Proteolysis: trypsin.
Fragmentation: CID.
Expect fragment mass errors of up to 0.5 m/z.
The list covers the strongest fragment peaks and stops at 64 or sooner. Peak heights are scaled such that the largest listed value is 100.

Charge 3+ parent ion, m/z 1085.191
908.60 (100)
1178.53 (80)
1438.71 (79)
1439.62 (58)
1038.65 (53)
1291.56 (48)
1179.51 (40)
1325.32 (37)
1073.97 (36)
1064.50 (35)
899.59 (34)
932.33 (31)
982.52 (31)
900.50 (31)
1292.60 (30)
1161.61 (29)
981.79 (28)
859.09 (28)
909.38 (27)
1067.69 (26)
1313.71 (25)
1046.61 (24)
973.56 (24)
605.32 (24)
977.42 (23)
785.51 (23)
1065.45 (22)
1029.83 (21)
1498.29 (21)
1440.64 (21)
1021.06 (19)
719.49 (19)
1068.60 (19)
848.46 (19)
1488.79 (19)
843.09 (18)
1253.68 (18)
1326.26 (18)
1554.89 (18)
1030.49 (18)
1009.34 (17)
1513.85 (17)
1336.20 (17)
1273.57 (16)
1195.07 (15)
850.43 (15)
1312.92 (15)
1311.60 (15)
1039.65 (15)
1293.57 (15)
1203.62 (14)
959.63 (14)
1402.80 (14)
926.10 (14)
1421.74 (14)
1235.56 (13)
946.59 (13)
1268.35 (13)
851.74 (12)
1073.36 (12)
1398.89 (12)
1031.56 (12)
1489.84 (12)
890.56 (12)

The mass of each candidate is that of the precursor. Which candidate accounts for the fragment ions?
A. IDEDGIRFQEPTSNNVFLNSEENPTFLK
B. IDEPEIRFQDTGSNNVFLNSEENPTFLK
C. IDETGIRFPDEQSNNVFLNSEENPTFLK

Option C. Matched fragment ions of the b and y series: 17 for A, 16 for B and 23 for C.

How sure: 0.99
Interpreted peaks: 908.60 -> b16++; 1178.53 -> y10; 1438.71 -> y12; 1439.62 -> y12 M+1; 1038.65 -> b18++; 1291.56 -> y11; 1179.51 -> y10 M+1; 1325.32 -> b23++; 1064.50 -> y9; 899.59 -> b16-H2O++; 932.33 -> b8 or y24+++; 1292.60 -> y11 M+1; 1161.61 -> y20++; 859.09 -> b15++; 605.32 -> y5; 977.42 -> y8; 785.51 -> b7; 1065.45 -> y9 M+1; 719.49 -> y6; 848.46 -> y7; 1488.79 -> b26-H2O++ or b13; 1273.57 -> b11; 1203.62 -> b21++; 1235.56 -> y21++; 1268.35 -> b22++